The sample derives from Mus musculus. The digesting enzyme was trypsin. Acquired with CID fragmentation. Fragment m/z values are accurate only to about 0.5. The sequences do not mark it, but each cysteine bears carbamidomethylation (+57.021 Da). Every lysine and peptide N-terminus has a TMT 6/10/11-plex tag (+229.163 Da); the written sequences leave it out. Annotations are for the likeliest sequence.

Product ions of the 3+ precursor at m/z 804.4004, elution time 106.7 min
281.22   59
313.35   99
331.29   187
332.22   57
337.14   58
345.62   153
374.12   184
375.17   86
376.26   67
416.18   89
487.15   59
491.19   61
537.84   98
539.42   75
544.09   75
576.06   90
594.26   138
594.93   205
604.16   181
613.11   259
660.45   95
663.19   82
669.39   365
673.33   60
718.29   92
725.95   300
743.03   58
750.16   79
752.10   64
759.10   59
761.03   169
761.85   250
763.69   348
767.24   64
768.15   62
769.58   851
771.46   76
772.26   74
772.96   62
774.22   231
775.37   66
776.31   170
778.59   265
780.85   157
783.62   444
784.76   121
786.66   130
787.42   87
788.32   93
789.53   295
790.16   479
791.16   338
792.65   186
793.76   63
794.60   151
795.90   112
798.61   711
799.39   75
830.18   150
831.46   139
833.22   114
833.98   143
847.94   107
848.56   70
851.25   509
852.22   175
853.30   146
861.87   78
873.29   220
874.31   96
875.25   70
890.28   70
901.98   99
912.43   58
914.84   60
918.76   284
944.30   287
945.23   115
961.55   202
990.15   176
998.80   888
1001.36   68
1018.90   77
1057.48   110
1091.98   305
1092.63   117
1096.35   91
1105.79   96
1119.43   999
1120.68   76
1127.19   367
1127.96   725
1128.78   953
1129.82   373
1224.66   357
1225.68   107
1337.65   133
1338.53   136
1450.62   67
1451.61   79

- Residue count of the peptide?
  It contains 18 residues.

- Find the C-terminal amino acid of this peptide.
  Arginine, i.e. R.

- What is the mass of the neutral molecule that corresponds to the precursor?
  Result 2410.179 Da; calc: (m/z − 1.00728) × 3.

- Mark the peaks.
  331.29 -> y2 | 281.22 -> y4^2 | 890.28 -> y7 | 961.55 -> y8 | 537.84 -> y9^2 | 594.26 -> y10^2 | 780.85 -> y13^2 | 831.46 -> y14^2 | 918.76 -> y16^2 | 998.80 -> y17^2 | 416.18 -> b1 | 663.19 -> b3 | 750.16 -> b4 | 851.25 -> b5 | 1224.66 -> b8 | 1337.65 -> b9 | 669.39 -> b9^2 | 1450.62 -> b10 | 725.95 -> b10^2 | 761.85 -> b11^2 | 1119.43 -> b17^2 | 673.33 -> y5-NH3 | 798.61 -> precursor-H2O^3 | 852.22 -> b5 13C | 1225.68 -> b8 13C | 1338.53 -> b9 13C

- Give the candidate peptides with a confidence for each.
  WCSSTPFELIAAEETERR
P(correct): 99%
Not ruled out: none found

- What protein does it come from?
  Maturin (Mturn, Q8CGA4), residues 13 to 30.